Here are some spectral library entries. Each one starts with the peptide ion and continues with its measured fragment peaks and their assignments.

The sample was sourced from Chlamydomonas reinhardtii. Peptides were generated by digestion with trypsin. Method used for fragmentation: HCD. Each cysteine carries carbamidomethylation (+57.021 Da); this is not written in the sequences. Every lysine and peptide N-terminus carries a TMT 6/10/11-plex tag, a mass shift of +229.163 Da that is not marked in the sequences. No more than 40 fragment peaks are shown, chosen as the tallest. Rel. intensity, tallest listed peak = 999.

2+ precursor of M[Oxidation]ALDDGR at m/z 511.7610
110.071	47	?
112.087	78	Imm-R-NH3
115.086	30	?
116.070	51	?
158.092	147	y1-NH3
173.092	28	?
175.118	172	y1
176.159	28	?
188.159	29	?
215.113	87	y2-NH3
230.169	252	tag ion
232.140	984	y2
285.211	34	?
313.206	43	?
330.139	34	y3-NH3
343.253	35	?
347.166	292	y3
376.274	54	?
377.204	28	b1
384.243	88	b2-CH4SO
444.720	138	?
466.248	41	?
470.755	28	?
479.760	999	parent-CH4SO 2+
497.326	74	b3-CH4SO
504.248	37	?
516.203	28	?
575.277	33	y5
612.354	365	b4-CH4SO
644.299	52	?
646.312	113	y6
655.396	29	?
727.380	471	b5-CH4SO
729.349	50	?
783.361	50	?
791.379	28	b5
800.385	79	?
801.384	197	?
802.401	52	?
803.397	70	?
Probability: 0.99

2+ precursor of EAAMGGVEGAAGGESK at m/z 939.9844
230.169	999	tag ion
243.942	95	?
331.217	243	a1
359.211	543	b1
376.274	402	y1
383.792	69	?
399.979	64	?
402.253	79	a2
430.248	450	b2
463.306	309	y2
473.292	105	a3
501.284	706	b3
604.331	97	a4
620.380	76	?
632.324	327	b4
649.370	92	y4
689.346	132	b5
706.391	328	y5
746.369	237	b6
777.428	335	y6
817.444	131	a7
833.389	74	?
845.436	286	b7
848.463	84	y7
905.486	406	y8
930.980	254	parent-H2O 2+
945.994	92	?
946.107	79	?
974.478	318	b8
1031.501	77	b9
1034.529	234	y9
1102.542	86	b10
1190.610	109	y11
1247.639	492	y12
1368.517	78	?
1378.683	264	y13
1416.664	71	b14
1520.749	142	y15
1721.833	257	?
1722.815	121	?
Probability: 0.99

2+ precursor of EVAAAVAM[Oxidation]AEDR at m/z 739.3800
110.071	62	?
112.087	56	Imm-R-NH3
136.075	31	?
158.092	46	y1-NH3
175.118	357	y1
230.169	315	tag ion
273.119	44	y2-NH3
290.145	125	y2
331.217	100	a1
359.211	254	b1
376.274	94	?
385.733	48	?
402.217	30	?
421.251	39	?
430.285	76	a2
458.279	102	b2
488.207	34	?
490.223	36	y4
501.286	28	?
529.317	134	b3
600.354	172	b4
644.300	29	y6-CH4SO
664.361	94	?
671.391	217	b5
707.378	999	parent-CH4SO 2+
731.866	45	?
742.464	64	a6
770.458	161	b6
814.402	42	y8-CH4SO
841.496	103	b7
885.444	63	y9-CH4SO
924.536	32	b8-CH4SO
956.475	117	y10-CH4SO
1055.543	121	y11-CH4SO
1184.589	43	?
1239.632	45	b11-CH4SO
1255.620	105	?
1256.621	203	?
1258.634	67	?
1320.617	33	?
Probability: 0.99

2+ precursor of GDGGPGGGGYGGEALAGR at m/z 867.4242
136.075	127	Imm-Y
158.092	110	y1-NH3
175.118	205	y1
215.113	68	y2-NH3
230.169	262	tag ion
286.150	83	y3-NH3
287.191	114	b1
303.176	82	y3
330.233	93	?
402.217	633	b2
459.239	139	b3
487.297	320	y5
488.265	84	a4
502.733	77	?
516.260	294	b4
531.245	69	?
670.335	116	b6
727.356	97	b7
730.382	99	y8
784.377	105	b8
841.397	238	b9
858.417	189	parent-H2O 2+
950.467	68	y10
976.464	85	a10
1004.461	175	b10
1007.485	90	y11
1061.483	86	b11
1064.509	128	y12
1118.503	89	b12
1121.531	81	y13
1218.583	248	y14
1219.553	83	a13
1247.546	222	b13
1275.604	105	y15
1318.584	182	b14
1332.625	999	y16
1504.675	100	?
1559.700	91	?
1575.709	177	?
1576.711	430	?
Probability: 0.99

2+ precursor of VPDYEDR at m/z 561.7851
112.087	70	Imm-R-NH3
115.086	40	?
116.070	74	?
136.075	178	Imm-Y
158.055	48	?
158.092	139	y1-NH3
173.149	39	?
175.118	787	y1
175.156	49	?
187.070	55	?
188.159	48	?
213.086	142	internal PD
230.169	999	tag ion
273.118	113	y2-NH3
290.145	393	y2
293.112	34	internal YE
301.242	535	a1
329.237	593	b1
374.122	58	?
376.149	88	internal PDY
376.274	86	?
431.143	37	?
433.296	32	?
490.318	62	?
505.191	59	internal PDYE
541.316	491	b3
582.250	599	y4
620.218	72	internal PDYED
663.386	43	?
680.251	35	y5-NH3
697.275	46	y5
704.379	123	b4
777.303	85	y6-NH3
794.328	484	y6
805.427	39	a5
833.421	84	b5
893.396	48	?
948.445	73	b6
964.433	99	?
965.434	176	?
Probability: 0.99